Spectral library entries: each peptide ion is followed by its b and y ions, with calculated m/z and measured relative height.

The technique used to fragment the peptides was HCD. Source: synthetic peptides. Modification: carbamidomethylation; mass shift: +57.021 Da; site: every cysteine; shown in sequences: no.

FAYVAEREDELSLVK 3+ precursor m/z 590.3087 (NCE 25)
  147.113 [2.0%] y1
  219.113 [17.0%] b2
  246.181 [2.0%] y2
  382.176 [6.0%] b3
  481.245 [1.0%] b4
  544.801 [1.0%] y9++
  609.322 [4.0%] y10++
  644.841 [33.0%] y11++
  688.424 [1.0%] y6
  694.375 [31.0%] y12++
  775.907 [100.0%] y13++
  811.425 [29.0%] y14++

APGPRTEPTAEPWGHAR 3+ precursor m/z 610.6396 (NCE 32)
  169.097 [8.0%] b2
  175.119 [12.0%] y1
  226.119 [6.0%] b3
  246.156 [5.0%] y2
  313.662 [3.0%] y5++
  355.185 [4.0%] b7++
  362.188 [56.0%] y6++
  383.215 [6.0%] y3
  403.711 [6.0%] b8++
  440.236 [34.0%] y4
  454.235 [17.0%] b9++
  489.754 [10.0%] b10++
  554.275 [11.0%] b11++
  561.278 [4.0%] y10++
  602.801 [5.0%] b12++
  626.316 [28.0%] y5
  709.363 [19.0%] b7
  723.369 [100.0%] y6
  802.900 [3.0%] y14++
  831.411 [8.0%] y15++
  852.411 [10.0%] y7
  879.937 [3.0%] y16++
  907.463 [12.0%] b9
  923.448 [9.0%] y8
  978.500 [16.0%] b10
  1107.543 [26.0%] b11
  1121.549 [2.0%] y10

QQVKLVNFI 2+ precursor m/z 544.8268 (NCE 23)
  132.102 [69.0%] y1
  257.124 [28.6%] b2
  279.170 [100.0%] y2
  356.193 [10.7%] b3
  393.213 [45.2%] y3
  405.745 [7.1%] b7++
  479.279 [79.8%] b8++
  492.282 [11.9%] y4
  597.372 [4.8%] b5
  605.366 [7.1%] y5
  696.440 [28.6%] b6
  733.461 [38.1%] y6
  810.483 [32.2%] b7
  832.529 [58.3%] y7
  957.552 [17.9%] b8

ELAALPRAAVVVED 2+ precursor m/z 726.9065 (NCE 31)
  134.045 [12.0%] y1
  243.134 [33.3%] b2
  263.087 [41.3%] y2
  314.171 [28.0%] b3
  362.156 [26.7%] y3
  385.208 [32.0%] b4
  447.264 [12.0%] b9++
  461.224 [4.0%] y4
  496.798 [22.7%] b10++
  498.292 [9.3%] b5
  546.332 [12.0%] b11++
  751.446 [4.0%] b7
  822.483 [18.7%] b8
  858.468 [1.3%] y8
  893.520 [13.3%] b9
  955.521 [69.3%] y9
  992.589 [65.3%] b10
  1068.605 [16.0%] y10
  1091.657 [100.0%] b11
  1139.642 [16.0%] y11
  1190.726 [58.6%] b12
  1210.679 [24.0%] y12